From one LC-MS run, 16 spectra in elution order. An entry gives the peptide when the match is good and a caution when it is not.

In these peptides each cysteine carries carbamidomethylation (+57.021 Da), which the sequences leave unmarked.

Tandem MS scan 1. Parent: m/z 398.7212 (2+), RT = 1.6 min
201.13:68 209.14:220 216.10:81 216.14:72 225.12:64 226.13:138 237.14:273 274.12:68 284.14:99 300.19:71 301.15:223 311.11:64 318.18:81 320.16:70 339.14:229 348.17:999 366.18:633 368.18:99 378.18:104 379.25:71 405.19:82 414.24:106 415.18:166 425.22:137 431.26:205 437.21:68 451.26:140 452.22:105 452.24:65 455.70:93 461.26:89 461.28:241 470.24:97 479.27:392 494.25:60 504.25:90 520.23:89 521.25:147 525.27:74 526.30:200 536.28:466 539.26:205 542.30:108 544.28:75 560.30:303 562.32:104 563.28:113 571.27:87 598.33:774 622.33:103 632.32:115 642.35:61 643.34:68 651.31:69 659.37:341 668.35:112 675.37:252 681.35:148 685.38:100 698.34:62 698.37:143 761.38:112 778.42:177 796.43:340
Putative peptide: HVEIGNK
Probability correct: 85%
Alternatives: none
Marked peaks: 318.18: y3, 431.26: y4, 560.30: y5, 659.37: y6, 237.14: b2, 366.18: b3, 479.27: b4, 536.28: b5, 301.15: y3-NH3, 414.24: y4-NH3, 542.30: y5-H2O, 642.35: y6-NH3, 348.17: b3-H2O, 632.32: b6-H2O, 209.14: a2, 451.26: a4, 796.43: parent

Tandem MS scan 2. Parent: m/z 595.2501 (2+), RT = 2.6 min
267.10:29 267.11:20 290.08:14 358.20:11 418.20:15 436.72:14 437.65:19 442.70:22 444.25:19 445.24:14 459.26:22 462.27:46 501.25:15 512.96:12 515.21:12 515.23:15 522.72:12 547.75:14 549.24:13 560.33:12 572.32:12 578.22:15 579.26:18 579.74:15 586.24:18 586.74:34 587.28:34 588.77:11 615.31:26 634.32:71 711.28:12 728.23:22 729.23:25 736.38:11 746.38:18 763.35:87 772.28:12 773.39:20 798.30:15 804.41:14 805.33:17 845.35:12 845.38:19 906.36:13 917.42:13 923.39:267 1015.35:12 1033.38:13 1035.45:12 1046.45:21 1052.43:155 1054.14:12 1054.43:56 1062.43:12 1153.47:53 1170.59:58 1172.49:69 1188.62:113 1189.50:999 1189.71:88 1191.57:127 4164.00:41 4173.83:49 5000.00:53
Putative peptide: HECEGESSVR
Probability correct: 85%
Alternatives: none
Marked peaks: 634.32: y6, 763.35: y7, 923.39: y8, 1052.43: y9, 267.11: b2, 906.36: y8-NH3, 586.24: parent-H2O²⁺

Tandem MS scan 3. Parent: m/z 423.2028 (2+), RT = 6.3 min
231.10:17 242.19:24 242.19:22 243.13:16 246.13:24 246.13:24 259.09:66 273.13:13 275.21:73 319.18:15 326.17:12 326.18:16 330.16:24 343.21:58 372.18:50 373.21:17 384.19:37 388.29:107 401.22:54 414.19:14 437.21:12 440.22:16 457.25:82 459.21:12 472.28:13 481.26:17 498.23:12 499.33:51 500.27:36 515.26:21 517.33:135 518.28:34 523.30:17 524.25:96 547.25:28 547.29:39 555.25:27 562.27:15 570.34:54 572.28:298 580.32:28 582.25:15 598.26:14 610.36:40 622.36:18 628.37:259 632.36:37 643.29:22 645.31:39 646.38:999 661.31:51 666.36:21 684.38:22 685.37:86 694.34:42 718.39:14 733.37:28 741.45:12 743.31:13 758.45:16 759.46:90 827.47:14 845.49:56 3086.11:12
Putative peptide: CLGNPER
Probability correct: 90%
Alternatives: none
Marked peaks: 401.22: y3, 515.26: y4, 572.28: y5, 685.37: y6, 384.19: y3-NH3, 498.23: y4-NH3, 555.25: y5-NH3, 246.13: a2, 414.19: parent-H2O²⁺

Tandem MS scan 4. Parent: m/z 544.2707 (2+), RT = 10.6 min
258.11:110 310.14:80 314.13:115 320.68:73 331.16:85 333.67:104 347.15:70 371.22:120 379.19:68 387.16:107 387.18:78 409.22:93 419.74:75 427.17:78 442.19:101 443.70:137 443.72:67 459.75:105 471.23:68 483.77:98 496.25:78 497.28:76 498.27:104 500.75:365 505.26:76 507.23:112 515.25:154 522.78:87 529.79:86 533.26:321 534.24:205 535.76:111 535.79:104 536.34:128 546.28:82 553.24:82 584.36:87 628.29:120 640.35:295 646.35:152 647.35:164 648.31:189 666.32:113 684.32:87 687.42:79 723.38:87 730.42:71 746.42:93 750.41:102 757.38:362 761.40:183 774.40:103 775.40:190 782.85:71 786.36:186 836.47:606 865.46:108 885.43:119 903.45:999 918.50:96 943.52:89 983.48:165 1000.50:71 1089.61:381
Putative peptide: SPEQLEQEK
Probability correct: 95%
Alternatives: none
Marked peaks: 533.26: y4, 646.35: y5, 774.40: y6, 903.45: y7, 1000.50: y8, 500.75: y8²⁺, 314.13: b3, 442.19: b4, 684.32: b6, 387.18: y3-NH3, 515.25: y4-H2O, 757.38: y6-NH3, 379.19: y6-NH3²⁺, 885.43: y7-H2O, 443.72: y7-NH3²⁺, 983.48: y8-NH3, 535.76: parent-NH3²⁺

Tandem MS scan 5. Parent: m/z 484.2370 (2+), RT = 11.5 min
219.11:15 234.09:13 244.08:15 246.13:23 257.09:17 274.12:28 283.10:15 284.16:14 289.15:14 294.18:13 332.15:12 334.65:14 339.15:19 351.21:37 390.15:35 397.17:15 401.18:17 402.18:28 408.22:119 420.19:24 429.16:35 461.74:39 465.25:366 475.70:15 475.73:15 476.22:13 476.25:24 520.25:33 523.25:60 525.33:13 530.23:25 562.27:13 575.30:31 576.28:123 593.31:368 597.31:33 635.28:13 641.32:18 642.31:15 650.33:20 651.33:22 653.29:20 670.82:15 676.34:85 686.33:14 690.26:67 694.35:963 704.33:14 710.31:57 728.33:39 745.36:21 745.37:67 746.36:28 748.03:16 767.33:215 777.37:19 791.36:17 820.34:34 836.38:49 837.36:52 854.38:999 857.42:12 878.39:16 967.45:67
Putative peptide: ICTQGGGFK
Probability correct: 99%
Alternatives: none
Marked peaks: 294.18: y2, 351.21: y3, 408.22: y4, 465.25: y5, 593.31: y6, 694.35: y7, 854.38: y8, 274.12: b2, 576.28: y6-NH3, 676.34: y7-H2O, 836.38: y8-H2O, 837.36: y8-NH3, 246.13: a2, 475.73: parent-NH3²⁺

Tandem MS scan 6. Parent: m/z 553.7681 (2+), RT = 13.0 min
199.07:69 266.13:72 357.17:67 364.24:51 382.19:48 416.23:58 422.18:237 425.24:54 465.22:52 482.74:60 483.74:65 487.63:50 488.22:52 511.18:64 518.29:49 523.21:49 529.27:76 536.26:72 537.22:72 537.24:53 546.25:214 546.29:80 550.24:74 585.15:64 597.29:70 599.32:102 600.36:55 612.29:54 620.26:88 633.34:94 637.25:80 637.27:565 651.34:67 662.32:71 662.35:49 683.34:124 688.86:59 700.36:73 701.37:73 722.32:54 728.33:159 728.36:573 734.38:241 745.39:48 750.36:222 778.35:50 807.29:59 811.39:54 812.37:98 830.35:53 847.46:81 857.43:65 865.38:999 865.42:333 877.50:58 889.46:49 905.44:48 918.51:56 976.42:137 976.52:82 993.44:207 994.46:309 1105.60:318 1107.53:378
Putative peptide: IQDISQSCR
Probability correct: 98%
Alternatives: none
Marked peaks: 422.18: y3, 550.24: y4, 637.27: y5, 750.36: y6, 865.38: y7, 993.44: y8, 357.17: b3, 976.42: y8-NH3, 488.22: y8-H2O²⁺
Probable co-eluting peptide: HQAFQAEITSNKER, charge 3, m/z 553.62; its peaks: 266.13: b2, 612.29: b5, 734.38: y6, 812.37: b7, 847.46: y7

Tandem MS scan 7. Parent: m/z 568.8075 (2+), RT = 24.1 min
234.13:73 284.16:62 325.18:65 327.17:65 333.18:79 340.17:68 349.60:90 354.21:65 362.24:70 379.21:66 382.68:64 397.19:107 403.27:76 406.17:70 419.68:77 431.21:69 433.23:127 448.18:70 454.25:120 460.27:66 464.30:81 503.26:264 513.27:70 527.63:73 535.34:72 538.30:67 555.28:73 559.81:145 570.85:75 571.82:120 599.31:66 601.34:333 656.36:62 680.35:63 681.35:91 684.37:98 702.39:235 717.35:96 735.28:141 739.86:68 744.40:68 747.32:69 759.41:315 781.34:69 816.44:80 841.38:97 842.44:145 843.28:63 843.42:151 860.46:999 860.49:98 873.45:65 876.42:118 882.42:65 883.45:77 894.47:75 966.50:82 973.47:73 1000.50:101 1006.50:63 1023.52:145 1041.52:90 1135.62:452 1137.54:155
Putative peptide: IYTGTGAIGQR
Probability correct: 50%
Alternatives: IYTGTGALGQR 50%
Marked peaks, taking the likeliest candidate: 601.34: y6, 702.39: y7, 759.41: y8, 860.46: y9, 1023.52: y10, 684.37: y7-H2O, 842.44: y9-H2O, 843.42: y9-NH3, 1006.50: y10-NH3, 503.26: y10-H2O²⁺, 816.44: b9-H2O, 559.81: parent-H2O²⁺

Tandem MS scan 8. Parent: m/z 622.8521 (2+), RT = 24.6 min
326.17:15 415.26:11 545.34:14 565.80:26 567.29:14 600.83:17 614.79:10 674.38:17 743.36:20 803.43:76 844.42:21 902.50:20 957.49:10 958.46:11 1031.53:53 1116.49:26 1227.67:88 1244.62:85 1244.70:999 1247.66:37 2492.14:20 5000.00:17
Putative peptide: RQLESETLLR
Probability correct: 80%
Alternatives: none
Marked peaks: 743.36: b6, 844.42: b7, 957.49: b8, 1244.70: parent

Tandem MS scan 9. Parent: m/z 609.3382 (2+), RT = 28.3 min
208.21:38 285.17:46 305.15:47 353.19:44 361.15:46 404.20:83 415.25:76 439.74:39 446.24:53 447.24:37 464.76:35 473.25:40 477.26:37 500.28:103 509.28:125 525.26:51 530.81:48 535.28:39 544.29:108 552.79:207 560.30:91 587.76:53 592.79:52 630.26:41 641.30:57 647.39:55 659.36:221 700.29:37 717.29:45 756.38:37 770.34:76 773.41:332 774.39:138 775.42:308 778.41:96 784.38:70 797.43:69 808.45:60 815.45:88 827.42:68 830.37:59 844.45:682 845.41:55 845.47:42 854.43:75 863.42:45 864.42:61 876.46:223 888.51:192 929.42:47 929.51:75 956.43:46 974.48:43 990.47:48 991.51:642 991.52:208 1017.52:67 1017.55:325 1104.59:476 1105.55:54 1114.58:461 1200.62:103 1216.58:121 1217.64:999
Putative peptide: ISELEEELKK
Probability correct: 75%
Alternatives: none
Marked peaks: 775.42: y6, 888.51: y7, 1017.55: y8, 509.28: y8²⁺, 1104.59: y9, 552.79: y9²⁺, 830.37: b7, 500.28: y8-H2O²⁺

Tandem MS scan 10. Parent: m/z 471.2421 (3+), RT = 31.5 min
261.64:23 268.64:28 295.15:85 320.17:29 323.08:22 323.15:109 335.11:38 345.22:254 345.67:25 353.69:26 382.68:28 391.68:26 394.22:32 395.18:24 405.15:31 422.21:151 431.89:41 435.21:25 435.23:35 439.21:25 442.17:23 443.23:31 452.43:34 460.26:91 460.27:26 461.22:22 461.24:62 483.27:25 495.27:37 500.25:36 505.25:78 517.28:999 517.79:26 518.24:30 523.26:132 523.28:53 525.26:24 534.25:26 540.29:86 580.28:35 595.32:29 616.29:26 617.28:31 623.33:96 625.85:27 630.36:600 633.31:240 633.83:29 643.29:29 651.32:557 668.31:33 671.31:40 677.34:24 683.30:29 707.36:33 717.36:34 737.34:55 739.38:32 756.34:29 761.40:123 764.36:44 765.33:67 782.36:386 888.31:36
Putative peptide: FLDFQMIPSTGR
Probability correct: 85%
Alternatives: none
Marked peaks: 517.28: y5, 630.36: y6, 761.40: y7, 523.26: b4, 651.32: b5, 782.36: b6, 500.25: y5-NH3, 505.25: b4-H2O, 633.31: b5-H2O, 764.36: b6-H2O, 765.33: b6-NH3, 623.33: a5

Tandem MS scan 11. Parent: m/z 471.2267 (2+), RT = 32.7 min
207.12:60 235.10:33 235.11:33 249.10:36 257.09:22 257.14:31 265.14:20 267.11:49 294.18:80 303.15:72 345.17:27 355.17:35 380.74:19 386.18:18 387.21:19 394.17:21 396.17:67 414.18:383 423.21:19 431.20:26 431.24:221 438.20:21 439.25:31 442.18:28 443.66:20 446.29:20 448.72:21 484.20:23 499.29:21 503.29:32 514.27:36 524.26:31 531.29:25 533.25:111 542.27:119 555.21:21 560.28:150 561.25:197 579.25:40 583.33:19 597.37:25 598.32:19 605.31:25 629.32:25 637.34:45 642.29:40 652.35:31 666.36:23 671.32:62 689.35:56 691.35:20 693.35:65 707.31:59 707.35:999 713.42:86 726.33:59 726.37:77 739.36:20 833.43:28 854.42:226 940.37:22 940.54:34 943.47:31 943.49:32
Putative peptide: SFFEHFK
Probability correct: 85%
Alternatives: none
Marked peaks: 294.18: y2, 431.24: y3, 560.28: y4, 707.35: y5, 854.42: y6, 235.11: b2, 542.27: y4-H2O, 689.35: y5-H2O, 345.17: y5-H2O²⁺, 207.12: a2, 267.11: internal-EH, 414.18: internal-FEH, 561.25: internal-FFEH

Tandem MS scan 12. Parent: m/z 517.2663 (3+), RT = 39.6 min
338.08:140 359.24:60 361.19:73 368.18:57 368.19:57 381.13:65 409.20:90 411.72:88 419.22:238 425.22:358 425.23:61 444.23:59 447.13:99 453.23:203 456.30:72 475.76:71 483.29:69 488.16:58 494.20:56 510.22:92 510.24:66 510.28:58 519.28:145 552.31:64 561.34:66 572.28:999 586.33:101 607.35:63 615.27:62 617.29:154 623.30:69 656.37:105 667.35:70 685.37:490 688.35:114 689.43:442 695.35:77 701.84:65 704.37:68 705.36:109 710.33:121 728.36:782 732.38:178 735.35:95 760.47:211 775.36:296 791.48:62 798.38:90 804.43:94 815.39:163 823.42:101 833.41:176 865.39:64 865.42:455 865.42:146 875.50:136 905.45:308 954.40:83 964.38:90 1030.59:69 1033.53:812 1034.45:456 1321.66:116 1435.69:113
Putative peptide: IDRVEDHLFSYR
Probability correct: 90%
Alternatives: none
Marked peaks: 425.22: y3, 572.28: y4, 685.37: y5, 1321.66: y10, 728.36: b6, 865.42: b7, 710.33: y11-NH3²⁺, 368.19: b3-NH3

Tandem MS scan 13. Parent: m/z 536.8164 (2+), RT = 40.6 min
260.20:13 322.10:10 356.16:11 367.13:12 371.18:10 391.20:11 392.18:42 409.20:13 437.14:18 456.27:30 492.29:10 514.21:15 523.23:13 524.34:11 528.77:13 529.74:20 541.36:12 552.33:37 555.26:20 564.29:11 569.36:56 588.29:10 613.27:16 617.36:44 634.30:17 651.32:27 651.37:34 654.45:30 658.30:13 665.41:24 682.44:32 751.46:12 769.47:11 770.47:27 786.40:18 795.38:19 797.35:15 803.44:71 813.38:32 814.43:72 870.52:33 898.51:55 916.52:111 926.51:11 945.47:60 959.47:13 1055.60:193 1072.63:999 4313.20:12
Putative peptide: RLWLISER
Probability correct: 99%
Alternatives: none
Marked peaks: 391.20: y3, 617.36: y5, 803.44: y6, 916.52: y7, 456.27: b3, 569.36: b4, 682.44: b5, 769.47: b6, 898.51: b7, 786.40: y6-NH3, 552.33: b4-NH3, 665.41: b5-NH3, 751.46: b6-H2O, 541.36: a4, 870.52: a7, 1072.63: parent

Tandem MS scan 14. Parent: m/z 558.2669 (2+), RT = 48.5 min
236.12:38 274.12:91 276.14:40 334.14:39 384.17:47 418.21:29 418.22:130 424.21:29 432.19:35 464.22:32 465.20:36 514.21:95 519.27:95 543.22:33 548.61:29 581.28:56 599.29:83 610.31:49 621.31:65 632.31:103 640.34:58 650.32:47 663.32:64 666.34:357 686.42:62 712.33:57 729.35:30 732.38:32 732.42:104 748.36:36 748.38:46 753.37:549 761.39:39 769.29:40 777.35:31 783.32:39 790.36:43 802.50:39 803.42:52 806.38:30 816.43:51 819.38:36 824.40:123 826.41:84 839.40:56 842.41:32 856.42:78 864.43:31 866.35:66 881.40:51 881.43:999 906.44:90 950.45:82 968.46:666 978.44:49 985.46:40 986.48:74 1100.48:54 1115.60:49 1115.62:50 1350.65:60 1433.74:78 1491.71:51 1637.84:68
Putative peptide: FSGASFTWGR
Probability correct: 99%
Alternatives: none
Marked peaks: 418.22: y3, 519.27: y4, 666.34: y5, 753.37: y6, 824.40: y7, 881.43: y8, 968.46: y9, 950.45: y9-H2O, 274.12: b3-H2O, 432.19: b5-H2O

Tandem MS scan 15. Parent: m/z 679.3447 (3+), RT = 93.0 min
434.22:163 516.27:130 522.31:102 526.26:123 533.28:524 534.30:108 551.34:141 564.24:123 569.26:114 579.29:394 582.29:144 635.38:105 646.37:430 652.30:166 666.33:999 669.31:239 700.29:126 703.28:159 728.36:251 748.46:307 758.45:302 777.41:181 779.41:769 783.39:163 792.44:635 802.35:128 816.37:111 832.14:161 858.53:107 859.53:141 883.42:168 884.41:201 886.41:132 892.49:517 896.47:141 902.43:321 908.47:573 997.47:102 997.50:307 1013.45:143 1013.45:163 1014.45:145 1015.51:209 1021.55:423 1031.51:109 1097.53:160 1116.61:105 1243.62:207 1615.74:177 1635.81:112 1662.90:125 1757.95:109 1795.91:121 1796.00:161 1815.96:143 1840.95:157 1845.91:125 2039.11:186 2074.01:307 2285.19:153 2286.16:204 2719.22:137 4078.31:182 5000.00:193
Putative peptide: ENDKLQSSILDFLVQMR
Probability correct: 90%
Alternatives: none
Marked peaks: 434.22: y3, 533.28: y4, 646.37: y5, 908.47: y7, 1021.55: y8, 728.36: b6, 902.43: b8, 1015.51: b9, 1243.62: b11, 516.27: y4-NH3, 1116.61: y9-H2O, 582.29: b5-H2O, 884.41: b8-H2O, 997.50: b9-H2O

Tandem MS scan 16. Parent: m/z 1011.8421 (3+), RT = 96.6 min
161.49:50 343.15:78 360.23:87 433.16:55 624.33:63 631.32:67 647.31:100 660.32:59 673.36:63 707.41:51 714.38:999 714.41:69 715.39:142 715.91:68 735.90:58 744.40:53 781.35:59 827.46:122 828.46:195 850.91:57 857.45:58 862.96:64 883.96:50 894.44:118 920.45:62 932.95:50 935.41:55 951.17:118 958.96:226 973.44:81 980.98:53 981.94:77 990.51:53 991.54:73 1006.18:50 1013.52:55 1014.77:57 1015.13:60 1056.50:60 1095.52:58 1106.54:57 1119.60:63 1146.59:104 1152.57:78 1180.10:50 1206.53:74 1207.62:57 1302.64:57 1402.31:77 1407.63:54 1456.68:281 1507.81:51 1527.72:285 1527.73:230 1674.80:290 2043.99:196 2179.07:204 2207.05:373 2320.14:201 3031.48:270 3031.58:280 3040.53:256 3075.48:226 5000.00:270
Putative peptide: FNEPNHAEAAVLYAFLQQYIPNLDQK
Probability correct: 90%
Alternatives: none
Marked peaks: 714.38: y6, 827.46: y7, 647.31: b12²⁺, 1456.68: b13, 1527.72: b14, 1674.80: b15, 894.44: b16²⁺, 2043.99: b18, 2207.05: b19, 2320.14: b20, 1207.62: y21-H2O²⁺, 1095.52: b19-NH3²⁺, 2179.07: a19, 1006.18: parent-NH3³⁺

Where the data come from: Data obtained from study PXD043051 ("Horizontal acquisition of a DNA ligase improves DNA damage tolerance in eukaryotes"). The sample is from Adineta vaga. Conditions of this sample: material: whole animal soluble protein extract. The digest was prepared with trypsin. Measured on timsTOF Pro.